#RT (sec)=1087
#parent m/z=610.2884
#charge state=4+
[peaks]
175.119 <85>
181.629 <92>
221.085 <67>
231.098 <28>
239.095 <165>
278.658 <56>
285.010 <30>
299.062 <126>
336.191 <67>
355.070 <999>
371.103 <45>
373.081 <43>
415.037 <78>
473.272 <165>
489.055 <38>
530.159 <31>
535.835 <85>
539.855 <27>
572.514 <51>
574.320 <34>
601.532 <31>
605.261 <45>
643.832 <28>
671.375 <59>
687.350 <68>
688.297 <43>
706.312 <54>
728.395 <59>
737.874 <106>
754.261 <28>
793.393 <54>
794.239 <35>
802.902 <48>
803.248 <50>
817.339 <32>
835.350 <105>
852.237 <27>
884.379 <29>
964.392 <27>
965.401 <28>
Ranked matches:
- KMDTETEETSAKETEGPTPTQK, probability 99%
Elemental formula: C99H164N26O43S | Calculated monoisotopic mass: 2437.1166 Da | Error: +3.2 ppm | Matched intensity: 31% | Observed mass: 2437.124 Da
Interpreted peaks:
473.272	y4
574.320	y5
671.375	y6
336.191	y6 2+
728.395	y7
643.832	y12 2+
687.350	y13 2+
737.874	y14 2+
605.261	b5
706.312	b6
835.350	b7
964.392	b8
884.379	b16 2+
278.658	y5-H2O 2+
793.393	y15-H2O 2+
817.339	b7-H2O
965.401	b8 isotope

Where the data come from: Sample species: Cricetulus griseus. Cells treated briefly with cycloheximide, pelleted, RIPA lysis with sonication, semi-automated SP3 tryptic digestion; nano-LC C18 (50 cm PepMap) 140 min gradient, Orbitrap Eclipse positive-mode DDA with HCD, Orbitrap MS2. Recorded for this sample: strain: CHO-K1GS (non-antibody producing); material: cell pellet; medium: CD FortiCHO with 4 mM L-glutamine; treatment: cycloheximide before harvest; dose: 100 µg/ml for 5 min; time: 96 h (exponential phase). The protein sample was treated with trypsin for digestion. Spectra were acquired by HCD fragmentation; the instrument was Orbitrap Eclipse.